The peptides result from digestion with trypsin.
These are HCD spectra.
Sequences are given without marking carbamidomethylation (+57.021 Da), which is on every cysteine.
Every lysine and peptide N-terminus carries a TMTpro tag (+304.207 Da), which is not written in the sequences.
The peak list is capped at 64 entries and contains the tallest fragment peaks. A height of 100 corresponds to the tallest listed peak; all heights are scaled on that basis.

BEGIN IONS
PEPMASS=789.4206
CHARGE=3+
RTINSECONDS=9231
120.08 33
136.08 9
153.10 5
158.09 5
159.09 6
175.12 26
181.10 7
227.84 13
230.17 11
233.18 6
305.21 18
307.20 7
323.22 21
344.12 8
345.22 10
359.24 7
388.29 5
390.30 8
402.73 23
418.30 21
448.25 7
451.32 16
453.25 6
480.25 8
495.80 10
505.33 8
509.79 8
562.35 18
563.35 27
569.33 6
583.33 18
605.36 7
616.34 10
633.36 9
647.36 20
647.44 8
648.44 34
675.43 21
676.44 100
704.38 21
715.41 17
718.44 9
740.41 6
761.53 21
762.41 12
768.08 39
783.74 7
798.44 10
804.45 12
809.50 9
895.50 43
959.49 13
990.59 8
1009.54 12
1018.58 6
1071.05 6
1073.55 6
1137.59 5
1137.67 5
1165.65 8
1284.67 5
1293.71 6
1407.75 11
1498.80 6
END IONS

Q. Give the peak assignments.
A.
- 175.12: y1
- 359.24: y3
- 616.34: y5
- 715.41: y6
- 959.49: y8
- 480.25: y8^2+
- 345.22: b3^2+
- 804.45: b4
- 402.73: b4^2+
- 453.25: b5^2+
- 1018.58: b6
- 509.79: b6^2+
- 1165.65: b7
- 583.33: b7^2+
- 1293.71: b8
- 647.36: b8^2+
- 1407.75: b9
- 704.38: b9^2+
- 158.09: y1-NH3
- 798.44: y7-CH4SO
- 895.50: y8-CH4SO
- 448.25: y8-CH4SO^2+
- 1009.54: y9-CH4SO
- 1284.67: y11-CH4SO
- 1498.80: y13-CH4SO
- 990.59: a6
- 768.08: parent-CH4SO^3+
- 783.74: parent-NH3^3+
- 120.08: imm F
- 305.21: intact tag

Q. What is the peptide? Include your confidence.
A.
#1 RIDDTIFQNPM[Oxidation]VQEAIR (prob. 0.99)

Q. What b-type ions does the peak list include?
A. b3, b4, b5, b6, b7, b8 and b9.

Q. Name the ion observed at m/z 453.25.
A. The identity of the m/z 453.25 peak is b5^2+: the first 5 residues (RIDDT), charge 2+.

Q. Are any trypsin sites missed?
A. 1 missed: after R1.